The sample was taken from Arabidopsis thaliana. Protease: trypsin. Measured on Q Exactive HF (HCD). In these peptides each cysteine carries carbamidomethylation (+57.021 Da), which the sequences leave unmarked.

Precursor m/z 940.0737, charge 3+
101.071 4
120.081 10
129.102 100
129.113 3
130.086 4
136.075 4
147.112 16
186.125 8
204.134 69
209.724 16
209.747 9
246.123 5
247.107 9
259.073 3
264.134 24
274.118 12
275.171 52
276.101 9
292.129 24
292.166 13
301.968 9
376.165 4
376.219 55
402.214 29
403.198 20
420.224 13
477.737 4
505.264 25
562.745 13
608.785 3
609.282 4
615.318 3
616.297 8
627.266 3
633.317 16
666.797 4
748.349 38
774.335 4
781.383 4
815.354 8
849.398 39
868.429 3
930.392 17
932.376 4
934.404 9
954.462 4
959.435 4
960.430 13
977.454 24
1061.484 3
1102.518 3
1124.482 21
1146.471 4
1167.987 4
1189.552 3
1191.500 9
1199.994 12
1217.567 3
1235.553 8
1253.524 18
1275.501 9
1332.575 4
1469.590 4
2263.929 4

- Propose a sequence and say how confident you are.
  QYKPPPSSSFDDSEEM[+15.9949]QTDQETAGK
Confidence: 99%
Runners-up: none close

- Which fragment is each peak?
  147.11 = y1+, 204.13 = y2+, 275.17 = y3+, 376.22 = y4+, 505.26 = y5+, 633.32 = y6+, 748.35 = y7+, 849.40 = y8+, 977.45 = y9+, 1124.48 = y10+, 562.75 = y10++, 1253.52 = y11+, 627.27 = y11++, 1469.59 = y13+, 1199.99 = y22++, 292.13 = b2+, 420.22 = b3+, 129.10 = y1-H2O+, 130.09 = y1-NH3+, 186.13 = y2-H2O+, 615.32 = y6-H2O+, 616.30 = y6-NH3+, 959.44 = y9-H2O+, 960.43 = y9-NH3+, 1167.99 = y22-CH4SO++, 1191.50 = y22-NH3++, 274.12 = b2-H2O+, 402.21 = b3-H2O+, 403.20 = b3-NH3+, 781.38 = b7-NH3+, 868.43 = b8-NH3+, 954.46 = b9-H2O+, 477.74 = b9-H2O++, 1102.52 = b10-NH3+, 1217.57 = b11-NH3+, 608.79 = b11-H2O++, 609.28 = b11-NH3++, 1332.58 = b12-NH3+, 666.80 = b12-NH3++, 774.34 = b14-H2O++, 101.07 = a1+, 264.13 = a2+, 934.40 = precursor-NH3+++, 276.10 = int(M[+15.9949]Q), 292.17 = int(YK), 120.08 = immonium F, 136.08 = immonium Y

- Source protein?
  Nudix hydrolase 15, mitochondrial (NUDT15, Q8GYB1), residues 52 to 76; it is shared, with other genes numbering 4.

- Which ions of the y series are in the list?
  y1, y2, y3, y4, y5, y6, y7, y8, y9, y10, y11, y13 and y22.

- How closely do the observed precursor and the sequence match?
  That is an error of +2.5 ppm, since the calculated m/z is 940.0714.